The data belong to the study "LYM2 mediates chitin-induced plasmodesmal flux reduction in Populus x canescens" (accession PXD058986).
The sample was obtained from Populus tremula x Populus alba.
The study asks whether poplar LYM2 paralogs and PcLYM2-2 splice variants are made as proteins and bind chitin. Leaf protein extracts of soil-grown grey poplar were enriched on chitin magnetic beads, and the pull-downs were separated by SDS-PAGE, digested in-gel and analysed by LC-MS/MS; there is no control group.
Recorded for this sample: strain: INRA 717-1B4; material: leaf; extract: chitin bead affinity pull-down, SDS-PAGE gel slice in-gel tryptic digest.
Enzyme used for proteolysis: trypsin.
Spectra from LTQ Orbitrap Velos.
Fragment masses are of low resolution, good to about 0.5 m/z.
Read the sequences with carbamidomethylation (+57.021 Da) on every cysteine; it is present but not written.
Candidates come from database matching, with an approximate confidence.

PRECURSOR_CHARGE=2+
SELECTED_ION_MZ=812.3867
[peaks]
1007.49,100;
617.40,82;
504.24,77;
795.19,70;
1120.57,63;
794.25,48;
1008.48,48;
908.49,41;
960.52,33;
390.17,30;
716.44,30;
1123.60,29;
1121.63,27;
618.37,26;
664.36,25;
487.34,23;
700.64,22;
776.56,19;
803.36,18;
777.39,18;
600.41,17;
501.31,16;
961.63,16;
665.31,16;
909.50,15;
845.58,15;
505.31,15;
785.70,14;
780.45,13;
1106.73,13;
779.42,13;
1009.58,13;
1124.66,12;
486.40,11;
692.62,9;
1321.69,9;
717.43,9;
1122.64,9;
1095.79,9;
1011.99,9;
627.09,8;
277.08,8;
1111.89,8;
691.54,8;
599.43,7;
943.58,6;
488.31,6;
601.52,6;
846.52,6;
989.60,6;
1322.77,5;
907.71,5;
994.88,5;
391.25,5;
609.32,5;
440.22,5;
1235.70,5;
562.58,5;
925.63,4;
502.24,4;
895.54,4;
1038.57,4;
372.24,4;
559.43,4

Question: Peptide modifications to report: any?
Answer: Yes (cyclisation to pyroglutamate on the N-terminus).

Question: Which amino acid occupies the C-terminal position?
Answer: The residue is arginine (R).

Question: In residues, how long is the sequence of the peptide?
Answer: The peptide has 13 residues.

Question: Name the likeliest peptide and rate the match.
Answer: [Gln->pyro-Glu]-QLFEYDEVLNSQR
Probability: 0.99

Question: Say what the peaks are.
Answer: 390.17: y3; 391.25: y3+i; 487.34: y4-NH3; 488.31: y4-NH3+i; 501.31: b4; 502.24: b4+i; 504.24: y4; 505.31: y4+i; 562.58: y9^2; 599.43: y5-H2O; 600.41: y5-NH3; 601.52: y5-NH3+i; 617.40: y5; 618.37: y5+i; 627.09: y10^2; 664.36: b5; 691.54: y11-H2O^2; 700.64: y11^2; 716.44: y6; 717.43: y6+i; 779.42: b6; 803.36: precursor-H2O^2; 845.58: y7; 846.52: y7+i; 908.49: b7; 909.50: b7+i; 943.58: y8-NH3; 960.52: y8; 961.63: y8+i; 989.60: b8-H2O; 1007.49: b8; 1008.48: b8+i; 1120.57: b9; 1121.63: b9+i; 1123.60: y9; 1124.66: y9+i; 1235.70: y10-NH3; 1321.69: b11; 1322.77: b11+i

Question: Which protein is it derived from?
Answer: Uncharacterized protein (POPTR_014G112266v4, A0ACC0RYI9, Populus trichocarpa), residues 786 to 798; the same sequence is also encoded elsewhere (other genes: 2).

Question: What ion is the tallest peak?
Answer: m/z 1007.49: b8, the first 8 residues (QLFEYDEV), charge 1+.

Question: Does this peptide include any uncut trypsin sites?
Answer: None present.

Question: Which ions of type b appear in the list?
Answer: b4, b5, b6, b7, b8, b9 and b11.